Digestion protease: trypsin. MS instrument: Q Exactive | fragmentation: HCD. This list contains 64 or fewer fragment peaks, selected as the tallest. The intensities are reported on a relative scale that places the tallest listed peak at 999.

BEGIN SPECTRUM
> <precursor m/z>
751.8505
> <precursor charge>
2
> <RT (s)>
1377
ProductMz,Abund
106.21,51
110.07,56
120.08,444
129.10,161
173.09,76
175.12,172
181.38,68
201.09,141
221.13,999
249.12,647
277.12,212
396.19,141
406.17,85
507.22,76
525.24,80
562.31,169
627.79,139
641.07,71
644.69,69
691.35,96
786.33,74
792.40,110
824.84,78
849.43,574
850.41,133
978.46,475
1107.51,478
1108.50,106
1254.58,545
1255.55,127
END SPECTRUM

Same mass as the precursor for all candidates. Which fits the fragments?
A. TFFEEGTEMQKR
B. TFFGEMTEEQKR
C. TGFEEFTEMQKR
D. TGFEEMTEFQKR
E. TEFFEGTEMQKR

A.

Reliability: near certain, 99%
Fragment assignments: 120.08 [imm F]; 175.12 [y1]; 221.13 [a2]; 249.12 [b2]; 277.12 [FE internal]; 396.19 [b3]; 507.22 [b4-H2O]; 525.24 [b4]; 562.31 [y4]; 627.79 [y10^2]; 691.35 [y5]; 792.40 [y6]; 849.43 [y7]; 978.46 [y8]; 1107.51 [y9]; 1254.58 [y10]